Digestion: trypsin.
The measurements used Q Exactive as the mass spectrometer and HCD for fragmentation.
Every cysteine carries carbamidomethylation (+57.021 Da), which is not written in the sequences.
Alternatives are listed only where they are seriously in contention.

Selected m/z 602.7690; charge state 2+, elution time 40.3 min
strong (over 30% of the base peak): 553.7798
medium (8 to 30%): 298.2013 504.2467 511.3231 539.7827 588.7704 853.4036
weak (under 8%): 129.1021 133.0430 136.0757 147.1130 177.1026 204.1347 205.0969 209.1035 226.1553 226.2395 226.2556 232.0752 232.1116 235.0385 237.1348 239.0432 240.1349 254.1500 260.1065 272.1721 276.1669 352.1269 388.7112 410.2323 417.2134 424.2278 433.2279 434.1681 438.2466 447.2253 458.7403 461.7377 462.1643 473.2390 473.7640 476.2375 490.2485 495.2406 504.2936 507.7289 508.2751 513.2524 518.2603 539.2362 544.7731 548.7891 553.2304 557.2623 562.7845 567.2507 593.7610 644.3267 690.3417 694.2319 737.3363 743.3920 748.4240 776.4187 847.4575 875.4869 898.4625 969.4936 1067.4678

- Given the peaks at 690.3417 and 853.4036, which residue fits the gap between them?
  It works out to 163.0619, which fits tyrosine (Y) (residue mass 163.0633).

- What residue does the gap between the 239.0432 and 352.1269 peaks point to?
  Difference 113.0837, in line with leucine or isoleucine (L/I) (residue mass 113.0841).

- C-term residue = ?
  Arginine (R).

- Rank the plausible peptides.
  S(+79.97)ALYSPTETR, probability 0.95

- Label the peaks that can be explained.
  p-H3PO4++: 553.78
b5-H3PO4: 504.25
y7: 853.40
y6: 690.34
b3-H3PO4: 254.15
b3: 352.13
p-H2O++: 593.76
b4-H3PO4: 417.21
y2: 276.17
immonium Y: 136.08
b2: 239.04

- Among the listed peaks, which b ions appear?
  b2 and b3.

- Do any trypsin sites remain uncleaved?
  No site was missed.